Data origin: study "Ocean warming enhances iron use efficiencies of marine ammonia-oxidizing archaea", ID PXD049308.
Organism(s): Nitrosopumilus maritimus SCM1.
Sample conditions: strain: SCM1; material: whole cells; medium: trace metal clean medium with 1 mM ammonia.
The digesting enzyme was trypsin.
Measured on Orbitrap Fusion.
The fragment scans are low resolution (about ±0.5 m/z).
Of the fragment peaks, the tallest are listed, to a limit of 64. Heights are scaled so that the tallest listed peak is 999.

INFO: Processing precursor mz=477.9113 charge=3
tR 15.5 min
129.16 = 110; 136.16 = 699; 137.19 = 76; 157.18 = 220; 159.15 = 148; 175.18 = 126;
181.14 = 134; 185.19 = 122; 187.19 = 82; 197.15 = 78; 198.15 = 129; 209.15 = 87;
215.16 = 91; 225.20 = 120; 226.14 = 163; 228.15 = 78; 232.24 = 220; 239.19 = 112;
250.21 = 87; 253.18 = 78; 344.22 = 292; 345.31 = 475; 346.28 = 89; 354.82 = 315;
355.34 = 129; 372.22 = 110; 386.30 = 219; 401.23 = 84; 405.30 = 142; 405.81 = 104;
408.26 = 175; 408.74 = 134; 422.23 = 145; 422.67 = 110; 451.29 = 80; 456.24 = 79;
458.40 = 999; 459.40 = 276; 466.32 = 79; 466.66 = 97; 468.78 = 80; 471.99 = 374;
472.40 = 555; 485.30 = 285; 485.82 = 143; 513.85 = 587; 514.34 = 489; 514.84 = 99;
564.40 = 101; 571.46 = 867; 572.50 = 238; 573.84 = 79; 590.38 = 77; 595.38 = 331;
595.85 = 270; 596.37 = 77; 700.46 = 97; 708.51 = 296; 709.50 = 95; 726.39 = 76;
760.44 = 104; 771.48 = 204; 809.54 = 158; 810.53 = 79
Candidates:
- QNYGC[+57.0215]THIIIGR - high, 99%
Elemental formula: C61H98N20O18S | Protein: Sulfate adenylyltransferase (sat, A9A541) | Protein's organism: Nitrosopumilus maritimus | Observed mass: 1430.712 Da | Order taken from the database: Q1-N2
Ion assignments:
ion	m/z
imm Y	136.16
y1-H2O	157.18
y1	175.18
a2 or y2-NH3	215.16
b2-H2O	225.20
b2-NH3	226.14
y2	232.24
y3	345.31
y6 2+	354.82
y7 2+	405.30
b7-H2O 2+	422.23
y4	458.40
y4 13C	459.40
parent-H2O 3+	471.99
y8 2+	485.30
y9 2+	513.85
y5	571.46
y5 13C	572.50
y10 2+	595.38
y6	708.51
y6 13C	709.50
y7	809.54
y7 13C	810.53